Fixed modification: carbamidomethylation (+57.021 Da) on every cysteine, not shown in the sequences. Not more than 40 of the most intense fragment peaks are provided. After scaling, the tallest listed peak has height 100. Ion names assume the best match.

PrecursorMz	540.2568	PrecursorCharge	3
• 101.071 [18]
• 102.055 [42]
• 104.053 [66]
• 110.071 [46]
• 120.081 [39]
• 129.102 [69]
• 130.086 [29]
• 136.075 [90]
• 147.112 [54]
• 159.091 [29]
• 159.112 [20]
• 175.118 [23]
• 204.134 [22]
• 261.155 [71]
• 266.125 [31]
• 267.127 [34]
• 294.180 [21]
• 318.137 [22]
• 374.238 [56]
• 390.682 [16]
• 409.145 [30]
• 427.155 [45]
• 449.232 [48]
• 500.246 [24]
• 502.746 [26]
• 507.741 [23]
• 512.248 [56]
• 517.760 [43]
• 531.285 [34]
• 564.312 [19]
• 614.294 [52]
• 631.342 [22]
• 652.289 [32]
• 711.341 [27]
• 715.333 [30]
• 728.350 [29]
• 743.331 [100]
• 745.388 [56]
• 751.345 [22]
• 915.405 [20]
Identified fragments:
101.071,immonium Q
102.055,immonium E
104.053,immonium M
120.081,b2-NH3++
129.102,y1-H2O+
130.086,y1-NH3+
147.112,y1+
204.134,y2+
261.155,y3+
374.238,y4+
500.246,b4+
614.294,b5+
631.342,y6+
715.333,a6+
728.350,y7-NH3+
743.331,b6+
745.388,y7+
751.345,y13-H2O++
First choice: VREDNEMNQEIGGK [0.99]
Monoisotopic mass: 1617.7417 Da
Mass error: +4.2 ppm
Bond coverage: 9 of 13
Precursor neutral mass: 1617.749 Da

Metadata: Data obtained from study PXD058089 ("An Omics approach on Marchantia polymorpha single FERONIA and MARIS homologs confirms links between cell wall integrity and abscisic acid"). Organism of origin: Marchantia polymorpha. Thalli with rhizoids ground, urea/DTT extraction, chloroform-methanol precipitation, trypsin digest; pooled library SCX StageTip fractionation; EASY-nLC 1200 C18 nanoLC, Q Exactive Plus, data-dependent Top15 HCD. The sample: run type: fraction series; material: thallus with rhizoids; pooled conditions: Tak-1, Tak-2, Mpfer-1, Mpmri-1; extract: strong cation exchange fractionation; fraction: SCX fraction 7. Cleavage enzyme: trypsin. Acquisition details: instrument Q Exactive Plus, fragmentation HCD.